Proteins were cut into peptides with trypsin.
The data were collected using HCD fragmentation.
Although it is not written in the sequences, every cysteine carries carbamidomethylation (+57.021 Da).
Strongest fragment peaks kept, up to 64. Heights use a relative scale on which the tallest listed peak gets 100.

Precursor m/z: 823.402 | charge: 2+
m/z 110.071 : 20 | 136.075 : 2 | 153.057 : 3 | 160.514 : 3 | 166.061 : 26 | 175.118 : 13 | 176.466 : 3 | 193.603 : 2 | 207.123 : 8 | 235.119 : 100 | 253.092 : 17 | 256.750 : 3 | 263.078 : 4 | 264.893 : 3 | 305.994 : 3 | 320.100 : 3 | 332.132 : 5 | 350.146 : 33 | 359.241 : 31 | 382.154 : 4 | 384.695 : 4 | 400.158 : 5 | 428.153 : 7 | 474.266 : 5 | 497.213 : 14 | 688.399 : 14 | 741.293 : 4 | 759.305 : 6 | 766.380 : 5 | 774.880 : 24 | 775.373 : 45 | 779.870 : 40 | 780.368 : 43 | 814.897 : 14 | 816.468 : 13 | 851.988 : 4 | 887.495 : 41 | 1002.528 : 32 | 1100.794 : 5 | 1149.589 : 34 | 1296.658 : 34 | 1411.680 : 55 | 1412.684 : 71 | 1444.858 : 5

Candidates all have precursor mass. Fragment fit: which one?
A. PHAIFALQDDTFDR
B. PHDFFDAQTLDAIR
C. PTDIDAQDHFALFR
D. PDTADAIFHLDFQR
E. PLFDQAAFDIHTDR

Candidate B. Matches (b and y ions) = 4 for A, 15 for B, 3 for C, 2 for D and 2 for E.

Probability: 0.99
Assignments: y1 175.12, y3 359.24, y4 474.27, y6 688.40, y7 816.47, y8 887.50, y9 1002.53, y10 1149.59, y11 1296.66, y12 1411.68, y13++ 774.88, b2 235.12, b3 350.15, b4 497.21, b6 759.31, b3-H2O 332.13, b6-H2O 741.29, a2 207.12, prec-NH3++ 814.90, int HD 253.09, imm. H 110.07, y12 isotope 1412.68